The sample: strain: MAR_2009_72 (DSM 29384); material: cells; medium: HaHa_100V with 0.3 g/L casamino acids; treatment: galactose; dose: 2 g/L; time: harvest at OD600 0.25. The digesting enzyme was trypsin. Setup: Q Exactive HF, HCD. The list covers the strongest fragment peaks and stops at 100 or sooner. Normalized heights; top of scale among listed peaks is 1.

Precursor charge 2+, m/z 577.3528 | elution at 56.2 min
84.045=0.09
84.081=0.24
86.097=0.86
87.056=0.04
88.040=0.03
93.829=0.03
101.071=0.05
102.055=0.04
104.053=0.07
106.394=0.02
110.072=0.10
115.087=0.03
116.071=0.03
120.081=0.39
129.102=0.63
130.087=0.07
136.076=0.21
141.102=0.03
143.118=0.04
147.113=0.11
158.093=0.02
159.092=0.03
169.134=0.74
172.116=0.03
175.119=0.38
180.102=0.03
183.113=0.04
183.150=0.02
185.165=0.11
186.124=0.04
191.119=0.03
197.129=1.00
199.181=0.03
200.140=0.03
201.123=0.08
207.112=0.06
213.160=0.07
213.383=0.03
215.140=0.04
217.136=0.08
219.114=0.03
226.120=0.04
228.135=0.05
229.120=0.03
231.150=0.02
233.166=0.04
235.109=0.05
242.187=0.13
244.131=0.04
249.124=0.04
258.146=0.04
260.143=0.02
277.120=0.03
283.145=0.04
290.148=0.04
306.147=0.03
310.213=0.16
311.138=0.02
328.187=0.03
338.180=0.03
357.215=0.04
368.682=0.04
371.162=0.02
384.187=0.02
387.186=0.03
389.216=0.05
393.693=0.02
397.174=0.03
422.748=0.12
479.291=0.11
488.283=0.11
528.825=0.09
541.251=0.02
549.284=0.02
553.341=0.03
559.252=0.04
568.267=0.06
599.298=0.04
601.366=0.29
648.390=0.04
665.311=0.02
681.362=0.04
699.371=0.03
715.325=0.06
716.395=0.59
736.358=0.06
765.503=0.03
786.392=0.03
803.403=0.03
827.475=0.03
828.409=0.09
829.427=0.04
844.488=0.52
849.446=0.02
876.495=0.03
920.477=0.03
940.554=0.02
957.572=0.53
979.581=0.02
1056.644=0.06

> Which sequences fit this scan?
{"PVIKDLVVDR": "very high"}

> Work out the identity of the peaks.
84.081 Imm-K-NH3 | 86.097 Imm-L/I | 88.040 Imm-D | 158.093 y1-NH3 | 169.134 a2 | 175.119 y1 | 185.165 VI-CO internal | 197.129 b2 | 201.123 DL-CO internal | 213.160 VI internal | 229.120 DL internal | 242.187 IK internal | 244.131 KD internal | 290.148 y2 | 310.213 b3 | 328.187 DLV internal | 357.215 IKD internal | 389.216 y3 | 422.748 y7++ | 479.291 y8++ | 488.283 y4 | 528.825 y9++ | 553.341 b5 | 601.366 y5 | 699.371 y6-NH3 | 716.395 y6 | 844.488 y7 | 940.554 y8-NH3 | 957.572 y8 | 979.581 b9 | 1056.644 y9

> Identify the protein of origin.
Succinate dehydrogenase / fumarate reductase iron-sulfur subunit (SAMN05192540_1252, A0A1H4LBA5, Maribacter dokdonensis), residues 108 to 117 (other genes whose proteins hold it: 2).